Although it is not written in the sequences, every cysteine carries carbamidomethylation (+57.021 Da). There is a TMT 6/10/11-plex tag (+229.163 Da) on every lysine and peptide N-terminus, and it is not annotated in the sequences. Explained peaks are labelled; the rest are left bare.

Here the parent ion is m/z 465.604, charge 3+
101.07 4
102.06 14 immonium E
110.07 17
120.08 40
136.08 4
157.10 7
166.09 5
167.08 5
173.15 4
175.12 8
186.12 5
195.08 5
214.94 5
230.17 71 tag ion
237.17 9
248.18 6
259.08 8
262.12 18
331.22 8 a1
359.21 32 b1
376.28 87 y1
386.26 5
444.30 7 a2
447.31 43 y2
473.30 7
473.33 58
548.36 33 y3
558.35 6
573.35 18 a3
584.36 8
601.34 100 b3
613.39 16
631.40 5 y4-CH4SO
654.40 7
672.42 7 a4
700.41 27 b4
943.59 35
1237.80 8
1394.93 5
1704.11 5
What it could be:
1) ELEVM(ox)TAK: confident
Modifications: oxidation on M5
Molecular formula: C55[13C]8H109N11[15N]2O19S
Explained intensity: 59%
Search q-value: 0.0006
Source protein: Nuclear mitotic apparatus protein 1 (NUMA1, Q14980)
Organism: Homo sapiens
Observed mass: 1393.790 Da

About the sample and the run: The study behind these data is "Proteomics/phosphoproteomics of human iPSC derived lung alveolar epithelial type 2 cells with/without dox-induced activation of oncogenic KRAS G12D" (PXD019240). This sample is of Homo sapiens origin. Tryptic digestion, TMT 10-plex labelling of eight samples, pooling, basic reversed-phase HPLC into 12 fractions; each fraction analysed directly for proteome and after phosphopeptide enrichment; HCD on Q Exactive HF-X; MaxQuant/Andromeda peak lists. The protease here was trypsin. Instrument | Q Exactive HF-X. Fragment m/z values are singly charged equivalents where a charge could be assigned, and as recorded otherwise.